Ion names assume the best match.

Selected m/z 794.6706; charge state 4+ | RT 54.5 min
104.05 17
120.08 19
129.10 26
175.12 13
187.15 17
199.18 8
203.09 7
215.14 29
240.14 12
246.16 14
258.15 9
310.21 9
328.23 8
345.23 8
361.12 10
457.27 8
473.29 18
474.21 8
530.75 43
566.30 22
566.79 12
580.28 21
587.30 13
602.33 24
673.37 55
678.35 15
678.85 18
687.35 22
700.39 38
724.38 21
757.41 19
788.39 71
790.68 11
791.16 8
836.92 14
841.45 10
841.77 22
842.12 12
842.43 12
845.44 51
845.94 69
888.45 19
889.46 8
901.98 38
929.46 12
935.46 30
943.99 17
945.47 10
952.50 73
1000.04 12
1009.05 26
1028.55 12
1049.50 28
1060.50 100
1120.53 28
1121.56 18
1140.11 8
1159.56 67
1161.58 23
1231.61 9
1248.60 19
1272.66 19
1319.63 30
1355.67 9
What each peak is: y1 +R at 175.12, y2 +A at 246.16, y3 +V at 345.23, y4 +Q at 473.29, y5 +E at 602.33, y6 +A at 673.37, y7 +D at 788.39, y8 +F at 935.46, y9 +N at 1049.50, y10 +A at 1120.53, y11 +Q at 1248.60, y12 +A at 1319.63, y13++ +K at 724.38, y15++ +IE at 845.44, y16++ +L at 901.98, y17++ +T at 952.50, y18++ +L at 1009.05, b2 +MA at 203.09, b4 +DR at 474.21, b5 +I at 587.30, b6 +L at 700.39, b7 +G at 757.41, b8 +M at 888.45, b9 +G at 945.47, b10 +D at 1060.50, b10++ at 530.75, b11 +V at 1159.56, b11++ at 580.28, b12 +L at 1272.66, b13++ +T at 687.35, b19++ at 1028.55, y15-NH3++ at 836.92, y17-NH3++ at 943.99, y18-H2O++ at 1000.04, b13-H2O at 1355.67, b13-H2O++ at 678.35, b13-NH3++ at 678.85, internal-LT-CO at 187.15, internal-LT at 215.14, internal-EK-H2O at 240.14, internal-EK at 258.15, internal-LTL-H2O at 310.21, internal-LTL at 328.23, internal-GMGD at 361.12, internal-TLIE at 457.27, M immonium at 104.05, F immonium at 120.08, y15++ isotope at 845.94
Suggested sequence: MADRILGMGDVLTLIEKAQANFDAEQVAR
Posterior probability: 0.90
PTMs: none | Chemical formula: C136H227N39O44S2 | Cleavages seen: 25 of 28 | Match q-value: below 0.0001

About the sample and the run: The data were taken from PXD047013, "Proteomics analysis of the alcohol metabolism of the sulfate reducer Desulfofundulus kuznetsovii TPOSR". Source species: Desulfofundulus sp. TPOSR. The sample: strain: TPOSR (DSM 110707); genome: GCF_011393055.1; material: cells; treatment: lactate (20 mM) as electron donor; time: mid-exponential phase. Proteins were cut into peptides with trypsin. Note that the data were acquired on Orbitrap Exploris 480 with HCD fragmentation.